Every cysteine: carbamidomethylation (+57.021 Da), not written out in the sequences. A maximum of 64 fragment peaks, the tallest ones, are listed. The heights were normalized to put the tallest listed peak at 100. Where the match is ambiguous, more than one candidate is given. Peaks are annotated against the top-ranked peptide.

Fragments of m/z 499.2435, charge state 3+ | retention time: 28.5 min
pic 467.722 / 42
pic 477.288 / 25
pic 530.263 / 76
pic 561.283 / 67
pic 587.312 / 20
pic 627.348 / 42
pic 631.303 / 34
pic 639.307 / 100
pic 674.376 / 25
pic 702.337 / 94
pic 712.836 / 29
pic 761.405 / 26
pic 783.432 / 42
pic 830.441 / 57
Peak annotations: y11^2+ at 639.31, y6 at 702.34, y4 at 530.26, y7 at 830.44, y5 at 631.30, y12^2+ at 712.84
Sequence: AFGDFQKATPEER
Confidence: confident, 99%
Next best: nothing close
Modifications: none | Elemental formula: C66H98N18O22 | Calculated monoisotopic mass: 1494.7103 Da | Intensity explained: 57% | Bond coverage: 6 of 12 | Neutral mass: 1494.709 Da

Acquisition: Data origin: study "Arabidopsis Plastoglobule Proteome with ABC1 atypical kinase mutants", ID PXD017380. The sample under study is from Arabidopsis thaliana. Conditions of this sample: strain: Col-0; time: 2.5 weeks growth; medium: soil, 16 hour photoperiod. Digestion of the proteins employed trypsin. The experiment used Q Exactive as its mass spectrometer.